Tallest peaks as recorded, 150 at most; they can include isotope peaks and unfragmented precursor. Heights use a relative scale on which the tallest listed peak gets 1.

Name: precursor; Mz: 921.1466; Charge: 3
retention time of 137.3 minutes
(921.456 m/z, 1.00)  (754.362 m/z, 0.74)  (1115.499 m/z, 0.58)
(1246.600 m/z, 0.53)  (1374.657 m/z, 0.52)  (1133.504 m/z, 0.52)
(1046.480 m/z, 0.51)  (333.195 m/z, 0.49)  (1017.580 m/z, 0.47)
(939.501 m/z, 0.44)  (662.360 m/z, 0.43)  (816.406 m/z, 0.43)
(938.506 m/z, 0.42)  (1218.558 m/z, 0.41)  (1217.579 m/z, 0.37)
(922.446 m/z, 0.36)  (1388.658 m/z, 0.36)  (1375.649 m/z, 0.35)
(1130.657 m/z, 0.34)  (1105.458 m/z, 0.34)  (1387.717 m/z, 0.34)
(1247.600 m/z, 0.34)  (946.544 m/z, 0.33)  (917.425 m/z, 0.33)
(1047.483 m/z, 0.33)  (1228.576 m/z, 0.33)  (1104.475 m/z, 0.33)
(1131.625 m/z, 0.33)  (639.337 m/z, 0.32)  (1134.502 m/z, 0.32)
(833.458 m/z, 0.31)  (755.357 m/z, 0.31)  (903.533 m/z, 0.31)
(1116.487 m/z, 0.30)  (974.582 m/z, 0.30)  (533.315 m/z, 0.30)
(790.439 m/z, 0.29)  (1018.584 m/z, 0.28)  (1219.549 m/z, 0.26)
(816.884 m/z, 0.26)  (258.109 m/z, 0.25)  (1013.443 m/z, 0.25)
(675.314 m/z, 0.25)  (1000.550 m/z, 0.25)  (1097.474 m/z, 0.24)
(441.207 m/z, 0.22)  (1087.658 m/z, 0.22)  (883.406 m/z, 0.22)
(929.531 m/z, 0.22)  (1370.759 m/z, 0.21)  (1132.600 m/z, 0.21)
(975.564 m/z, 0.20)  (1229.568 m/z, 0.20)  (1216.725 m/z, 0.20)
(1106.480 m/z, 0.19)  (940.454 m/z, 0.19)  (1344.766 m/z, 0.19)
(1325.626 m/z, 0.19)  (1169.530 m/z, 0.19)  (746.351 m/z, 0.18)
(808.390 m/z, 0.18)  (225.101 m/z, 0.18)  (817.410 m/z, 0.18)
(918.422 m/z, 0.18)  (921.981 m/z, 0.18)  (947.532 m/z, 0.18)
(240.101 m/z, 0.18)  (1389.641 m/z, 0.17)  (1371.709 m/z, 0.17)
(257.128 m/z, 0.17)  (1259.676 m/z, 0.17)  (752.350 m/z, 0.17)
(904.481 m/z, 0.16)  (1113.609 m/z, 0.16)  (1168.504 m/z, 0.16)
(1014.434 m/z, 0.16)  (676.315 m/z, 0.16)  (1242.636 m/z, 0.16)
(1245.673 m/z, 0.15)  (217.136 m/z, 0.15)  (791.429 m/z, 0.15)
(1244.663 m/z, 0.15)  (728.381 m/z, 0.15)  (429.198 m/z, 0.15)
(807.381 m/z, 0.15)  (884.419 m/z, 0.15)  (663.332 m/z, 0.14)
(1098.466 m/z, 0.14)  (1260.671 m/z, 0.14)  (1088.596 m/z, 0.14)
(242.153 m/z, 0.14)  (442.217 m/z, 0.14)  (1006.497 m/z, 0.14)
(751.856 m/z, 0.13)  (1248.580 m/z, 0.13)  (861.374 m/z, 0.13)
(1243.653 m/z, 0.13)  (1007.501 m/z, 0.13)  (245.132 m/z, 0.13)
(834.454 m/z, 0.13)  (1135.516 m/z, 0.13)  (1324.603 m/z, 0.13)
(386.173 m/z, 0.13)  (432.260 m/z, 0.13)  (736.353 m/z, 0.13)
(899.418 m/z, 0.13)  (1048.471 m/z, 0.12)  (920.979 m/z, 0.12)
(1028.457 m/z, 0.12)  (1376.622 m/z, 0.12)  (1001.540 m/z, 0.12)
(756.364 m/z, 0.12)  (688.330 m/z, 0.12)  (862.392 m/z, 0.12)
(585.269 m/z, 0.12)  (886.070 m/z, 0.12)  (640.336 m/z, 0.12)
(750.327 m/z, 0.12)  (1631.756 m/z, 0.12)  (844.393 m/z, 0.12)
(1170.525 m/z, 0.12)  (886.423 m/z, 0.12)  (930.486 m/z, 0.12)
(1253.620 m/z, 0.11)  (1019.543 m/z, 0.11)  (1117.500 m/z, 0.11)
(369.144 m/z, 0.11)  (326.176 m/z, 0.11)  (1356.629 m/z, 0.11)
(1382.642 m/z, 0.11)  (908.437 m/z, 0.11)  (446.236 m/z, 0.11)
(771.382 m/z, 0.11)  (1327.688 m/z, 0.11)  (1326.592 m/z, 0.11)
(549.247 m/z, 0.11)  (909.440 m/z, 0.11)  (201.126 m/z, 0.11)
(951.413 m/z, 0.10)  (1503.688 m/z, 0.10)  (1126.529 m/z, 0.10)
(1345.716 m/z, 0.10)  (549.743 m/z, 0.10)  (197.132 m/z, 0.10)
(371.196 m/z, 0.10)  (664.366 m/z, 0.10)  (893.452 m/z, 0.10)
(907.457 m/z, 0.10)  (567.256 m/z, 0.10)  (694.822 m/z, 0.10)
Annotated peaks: 225.101 b2, 326.176 internal-PLD, 333.195 y2, 371.196 internal-QEL, 386.173 internal-QQE, 429.198 b4, 432.260 y3, 533.315 y4, 567.256 b10^2, 639.337 b6, 640.336 b6 M+1, 662.360 y5, 736.353 b7-H2O, 751.856 b13^2, 754.362 b7, 807.381 b14-H2O^2, 833.458 y6, 834.454 y6 M+1, 899.418 b8-H2O, 908.437 b16^2, 917.425 b8, 918.422 b8 M+1, 929.531 y7-NH3, 946.544 y7, 1000.550 y8-NH3, 1017.580 y8, 1018.584 y8 M+1, 1028.457 b9-H2O, 1046.480 b9, 1047.483 b9 M+1, 1115.499 b10-H2O, 1130.657 y9, 1133.504 b10, 1134.502 b10 M+1, 1228.576 b11-H2O, 1246.600 b11, 1247.600 b11 M+1, 1356.629 b12-H2O, 1370.759 y11-NH3, 1374.657 b12, 1375.649 b12 M+1, 1631.756 b14
First choice: HSFGPLDYESLQQELALK(carb)ETVWK
P(correct): 90%
Intensity explained: 37%
Cleavages seen: 18 of 22
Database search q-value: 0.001
Source protein: Isoform 3 of Glutaminase kidney isoform, mitochondrial (GLS, O94925-3)
Observed mass: 2760.418 Da
Order not shown by the fragments: H1-S2, F3-G4, P5-L6, W22-K23

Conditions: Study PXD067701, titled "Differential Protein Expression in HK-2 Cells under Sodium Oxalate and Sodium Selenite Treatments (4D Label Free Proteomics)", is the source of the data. Origin (species): Homo sapiens. Sample conditions: strain: HK-2; material: cells. Enzyme: trypsin. The instrument was Q Exactive, and the fragmentation method was HCD.